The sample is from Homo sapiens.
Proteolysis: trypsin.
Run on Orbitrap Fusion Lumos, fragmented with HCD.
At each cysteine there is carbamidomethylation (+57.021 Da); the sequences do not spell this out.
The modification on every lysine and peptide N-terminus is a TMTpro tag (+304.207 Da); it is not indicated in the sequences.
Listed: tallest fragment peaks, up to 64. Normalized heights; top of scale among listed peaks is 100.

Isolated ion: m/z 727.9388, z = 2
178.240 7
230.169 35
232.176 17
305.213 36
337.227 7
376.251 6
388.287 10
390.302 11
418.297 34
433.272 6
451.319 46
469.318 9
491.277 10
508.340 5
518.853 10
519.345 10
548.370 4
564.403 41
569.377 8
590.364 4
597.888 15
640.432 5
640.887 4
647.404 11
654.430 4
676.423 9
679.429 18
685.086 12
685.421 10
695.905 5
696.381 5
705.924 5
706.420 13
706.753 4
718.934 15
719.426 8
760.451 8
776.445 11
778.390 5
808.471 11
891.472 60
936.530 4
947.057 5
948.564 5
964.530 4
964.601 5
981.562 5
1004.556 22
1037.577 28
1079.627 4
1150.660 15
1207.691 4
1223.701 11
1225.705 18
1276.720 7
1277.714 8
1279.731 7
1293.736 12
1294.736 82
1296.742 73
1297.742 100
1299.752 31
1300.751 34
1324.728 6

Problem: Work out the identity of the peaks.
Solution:
  451.319 y1 +K
  564.403 y2 +I
  679.429 y3 +D
  808.471 y4 +E
  936.530 y5 +Q
  1037.577 y6 +T
  418.297 b1 +I
  519.345 b2 +T
  647.404 b3 +Q
  776.445 b4 +E
  891.472 b5 +D
  1004.556 b6 +I
  390.302 a1
  718.934 p-H2O++
  719.426 p-NH3++
  305.213 tag ion

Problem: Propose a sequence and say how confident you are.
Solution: {"ITQEDIK": "95%", "LTQEDIK": "5%"}
These differ only by I and L, which have the same mass.

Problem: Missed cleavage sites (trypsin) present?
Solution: No missed sites.

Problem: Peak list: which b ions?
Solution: b1, b2, b3, b4, b5 and b6.